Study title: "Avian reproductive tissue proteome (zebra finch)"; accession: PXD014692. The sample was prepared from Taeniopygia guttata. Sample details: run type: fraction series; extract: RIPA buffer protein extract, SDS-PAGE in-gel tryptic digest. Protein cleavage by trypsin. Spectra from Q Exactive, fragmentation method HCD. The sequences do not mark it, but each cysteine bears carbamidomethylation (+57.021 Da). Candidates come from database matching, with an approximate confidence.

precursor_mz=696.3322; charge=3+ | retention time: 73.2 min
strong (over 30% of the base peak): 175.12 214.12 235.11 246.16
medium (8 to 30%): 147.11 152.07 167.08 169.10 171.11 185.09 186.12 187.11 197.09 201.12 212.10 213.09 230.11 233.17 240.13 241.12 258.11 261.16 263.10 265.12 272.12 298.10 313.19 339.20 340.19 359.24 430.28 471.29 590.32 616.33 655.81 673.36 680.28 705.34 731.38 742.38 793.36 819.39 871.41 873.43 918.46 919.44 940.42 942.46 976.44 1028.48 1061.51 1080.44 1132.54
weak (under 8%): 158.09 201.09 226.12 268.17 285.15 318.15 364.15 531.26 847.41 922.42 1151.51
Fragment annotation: 147.11 = y1 | 201.12 = y2-17 | 590.32 = y6 | 680.28 = b7-18 | 705.34 = y7 | 793.36 = b8-18 | 819.39 = y8 | 918.46 = y9 | 922.42 = b9-18 | 940.42 = b9 | 1151.51 = b11-18
Best hit: EMASHAALETQVNDATEAAK
Match confidence: 90%
Modified residues: none
Chemical formula: C85H139N25O34S
Theoretical neutral mass: 2085.9637 Da
Bonds covered: 6 of 19
Organism: Taeniopygia guttata
Precursor neutral mass: 2085.975 Da
Residues the ladder does not order: E1-E9, T10-Q11, A15-A19